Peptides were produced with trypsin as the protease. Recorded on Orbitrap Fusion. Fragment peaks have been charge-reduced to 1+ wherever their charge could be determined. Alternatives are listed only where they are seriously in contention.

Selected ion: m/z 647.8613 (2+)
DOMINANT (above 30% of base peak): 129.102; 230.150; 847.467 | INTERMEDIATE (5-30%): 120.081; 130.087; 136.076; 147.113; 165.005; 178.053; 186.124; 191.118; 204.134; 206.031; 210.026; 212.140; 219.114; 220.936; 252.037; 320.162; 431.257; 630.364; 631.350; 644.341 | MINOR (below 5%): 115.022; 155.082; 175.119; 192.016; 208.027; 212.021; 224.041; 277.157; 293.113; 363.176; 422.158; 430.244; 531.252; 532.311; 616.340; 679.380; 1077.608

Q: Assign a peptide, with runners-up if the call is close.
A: FATKPAFTNLGK [almost certain]

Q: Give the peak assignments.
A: y1 147.113 | y2 204.134 | y4 431.257 | y5 532.311 | y6 679.380 | y8 847.467 | b2 219.114 | b3 320.162 | b6 616.340 | y1-H2O 129.102 | y1-NH3 130.087 | y2-H2O 186.124 | b4-H2O 430.244 | a2 191.118 | int TK-H2O 212.140 | int TK 230.150 | int PAFTNL 644.341 | imm F 120.081

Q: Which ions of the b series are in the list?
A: b2, b3 and b6.

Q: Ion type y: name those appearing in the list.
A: y1, y2, y4, y5, y6 and y8.